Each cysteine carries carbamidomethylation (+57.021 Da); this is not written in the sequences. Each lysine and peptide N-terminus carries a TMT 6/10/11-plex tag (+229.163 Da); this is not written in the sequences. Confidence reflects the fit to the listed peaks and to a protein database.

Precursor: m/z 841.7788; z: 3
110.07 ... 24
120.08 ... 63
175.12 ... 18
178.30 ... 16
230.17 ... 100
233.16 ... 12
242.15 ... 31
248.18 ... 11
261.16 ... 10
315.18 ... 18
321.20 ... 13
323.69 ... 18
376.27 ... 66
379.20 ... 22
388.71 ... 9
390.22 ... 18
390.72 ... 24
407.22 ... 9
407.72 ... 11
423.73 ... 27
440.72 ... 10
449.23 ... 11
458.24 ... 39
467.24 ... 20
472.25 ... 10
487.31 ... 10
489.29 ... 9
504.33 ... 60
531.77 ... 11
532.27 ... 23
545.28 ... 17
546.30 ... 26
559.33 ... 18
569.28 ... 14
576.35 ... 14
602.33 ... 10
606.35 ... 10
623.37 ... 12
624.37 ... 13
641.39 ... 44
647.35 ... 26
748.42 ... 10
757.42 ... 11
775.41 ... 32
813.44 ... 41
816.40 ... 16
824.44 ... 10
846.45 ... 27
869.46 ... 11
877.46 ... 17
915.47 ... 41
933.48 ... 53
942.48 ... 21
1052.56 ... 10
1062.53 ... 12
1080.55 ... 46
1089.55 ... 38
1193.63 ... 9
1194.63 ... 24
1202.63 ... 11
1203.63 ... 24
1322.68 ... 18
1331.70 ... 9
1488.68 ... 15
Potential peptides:
  GTTGTQASFLQLFEGDHQK | 99%
Mods: only the fixed ones
Precursor mass error: -1.0 ppm
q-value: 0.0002
Protein match: Adenylosuccinate lyase (Adsl, P54822)
Measured neutral mass: 2522.315 Da
Residues the ladder does not order: G1-T3, G15-D16
Peak identities: intact tag = 230.17, y1 = 376.27, imm. F = 120.08, y2 = 504.33, b8 = 933.48, b9 = 1080.55, y3 = 641.39, b8-H2O = 915.47, y5 = 813.44, y7 = 1089.55, b6 = 775.41, LQ internal = 242.15, b7 = 846.45, b5 = 647.35, b4 = 546.30, imm. H = 110.07, y6 = 942.48, y7^2 = 545.28, y3-NH3 = 624.37, y3^2 = 321.20, b9-H2O = 1062.53, FL-CO internal = 233.16, y8 = 1202.63, a9 = 1052.56, y2-NH3 = 487.31, FL internal = 261.16, y5^2 = 407.22, b3 = 489.29, b10 = 1193.63

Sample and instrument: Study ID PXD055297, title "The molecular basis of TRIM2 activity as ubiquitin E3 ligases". Species listed for the study: Homo sapiens and Mus musculus. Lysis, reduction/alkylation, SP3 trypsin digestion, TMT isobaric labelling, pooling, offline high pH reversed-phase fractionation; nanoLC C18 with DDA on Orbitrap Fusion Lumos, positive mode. Conditions of this sample: method: TMT isobaric labelling, high pH reversed-phase fractionation, nanoLC-MS/MS DDA; fraction: fraction 3. The proteins had been digested by trypsin. MS2 fragmentation method: HCD.